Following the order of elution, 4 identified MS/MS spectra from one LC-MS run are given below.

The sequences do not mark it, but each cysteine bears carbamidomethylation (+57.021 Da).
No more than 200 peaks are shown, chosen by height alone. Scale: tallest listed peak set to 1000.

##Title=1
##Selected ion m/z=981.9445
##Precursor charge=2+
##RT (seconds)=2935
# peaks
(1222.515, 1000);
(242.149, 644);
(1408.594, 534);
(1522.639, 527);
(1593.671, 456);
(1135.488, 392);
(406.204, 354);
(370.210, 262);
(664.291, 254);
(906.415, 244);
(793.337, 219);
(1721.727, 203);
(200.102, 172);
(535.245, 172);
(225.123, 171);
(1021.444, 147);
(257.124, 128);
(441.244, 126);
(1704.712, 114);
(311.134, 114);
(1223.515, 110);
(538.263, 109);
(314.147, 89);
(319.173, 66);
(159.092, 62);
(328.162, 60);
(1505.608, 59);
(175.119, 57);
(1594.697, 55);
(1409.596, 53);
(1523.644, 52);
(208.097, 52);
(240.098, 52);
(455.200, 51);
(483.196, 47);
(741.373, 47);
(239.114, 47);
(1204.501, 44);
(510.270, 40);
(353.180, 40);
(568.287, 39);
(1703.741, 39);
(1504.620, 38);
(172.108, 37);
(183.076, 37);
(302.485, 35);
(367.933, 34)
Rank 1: IQQANWSNDLEEESGSR, probability 99%
Bonds covered: 14 of 16
Identified fragments:
Imm-W 159.092
int(QA-CO) 172.108
y1 175.119
int(QA) 200.102
b2-NH3 225.123
b2 242.149
int(QQ) 257.124
int(QAN) 314.147
y3 319.173
int(QQA) 328.162
b3-NH3 353.180
b3 370.210
y4 406.204
b4 441.244
y5 535.245
b5-NH3 538.263
y6 664.291
b6 741.373
y7 793.337
y8 906.415
y9 1021.444
y10 1135.488
y11-H2O 1204.501
y11 1222.515
y11 13C 1223.515
y12 1408.594
y12 13C 1409.596
y13-H2O 1504.620
y13-NH3 1505.608
y13 1522.639
y13 13C 1523.644
y14 1593.671
y15-H2O 1703.741
y15-NH3 1704.712
y15 1721.727

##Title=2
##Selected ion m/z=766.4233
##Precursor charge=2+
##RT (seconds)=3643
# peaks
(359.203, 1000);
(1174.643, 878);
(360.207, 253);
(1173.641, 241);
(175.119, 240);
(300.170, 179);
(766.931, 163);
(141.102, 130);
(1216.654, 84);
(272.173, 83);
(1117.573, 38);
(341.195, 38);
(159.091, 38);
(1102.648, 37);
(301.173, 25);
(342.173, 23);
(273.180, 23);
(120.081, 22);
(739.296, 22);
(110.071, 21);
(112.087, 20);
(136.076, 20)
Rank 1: IWVAGYIVRDPSR, probability 90%
Bonds covered: 3 of 12
Identified fragments:
Imm-R-NH3 112.087
Imm-Y 136.076
Imm-W 159.091
y1 175.119
a2 272.173
b2 300.170
b2 13C 301.173
y3-H2O 341.195
y3-NH3 342.173
y3 359.203
y3 13C 360.207
b10 1173.641

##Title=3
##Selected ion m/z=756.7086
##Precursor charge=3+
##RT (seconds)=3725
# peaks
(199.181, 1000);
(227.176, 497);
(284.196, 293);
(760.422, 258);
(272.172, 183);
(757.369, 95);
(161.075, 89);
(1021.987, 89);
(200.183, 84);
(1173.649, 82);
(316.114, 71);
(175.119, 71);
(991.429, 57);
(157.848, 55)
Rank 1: LLGMDEAYSDKGLDAFNRPR, probability 90%
Bonds covered: 6 of 19
Identified fragments:
y1 175.119
a2 199.181
a2 13C 200.183
b2 227.176
y2 272.172
b3 284.196
int(DEA) 316.114
y6 760.422
y10 1173.649

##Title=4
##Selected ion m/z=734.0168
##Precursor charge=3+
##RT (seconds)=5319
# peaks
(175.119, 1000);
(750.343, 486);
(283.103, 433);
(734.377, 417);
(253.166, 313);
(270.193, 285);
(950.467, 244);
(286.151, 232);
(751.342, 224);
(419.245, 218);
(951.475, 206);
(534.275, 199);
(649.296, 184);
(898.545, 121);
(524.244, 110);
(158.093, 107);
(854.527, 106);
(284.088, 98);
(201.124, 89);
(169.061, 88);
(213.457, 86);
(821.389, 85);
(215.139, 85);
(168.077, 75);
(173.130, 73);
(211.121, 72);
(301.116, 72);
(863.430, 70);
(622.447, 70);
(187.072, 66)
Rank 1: QGDPGESRFYLSLTDDLMR, probability 90%
Bonds covered: 8 of 18
Identified fragments:
a2 158.093
b2-H2O 168.077
b2-NH3 169.061
int(LS-CO) 173.130
y1 175.119
int(GE) 187.072
int(LS) 201.124
int(LT) 215.139
b3-H2O 283.103
b3-NH3 284.088
b3 301.116
y3 419.245
y4 534.275
y5 649.296
y6 750.343
y6 13C 751.342
y7 863.430
y8 950.467
y8 13C 951.475

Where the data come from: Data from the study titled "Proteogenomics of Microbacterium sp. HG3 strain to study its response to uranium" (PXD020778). Source organism: Microbacterium sp. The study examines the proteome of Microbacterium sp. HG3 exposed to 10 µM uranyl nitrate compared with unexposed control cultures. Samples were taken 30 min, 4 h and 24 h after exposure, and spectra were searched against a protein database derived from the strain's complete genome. The sample: strain: HG3. Proteins were subjected to digestion with trypsin. Note that the instrument was Q Exactive HF.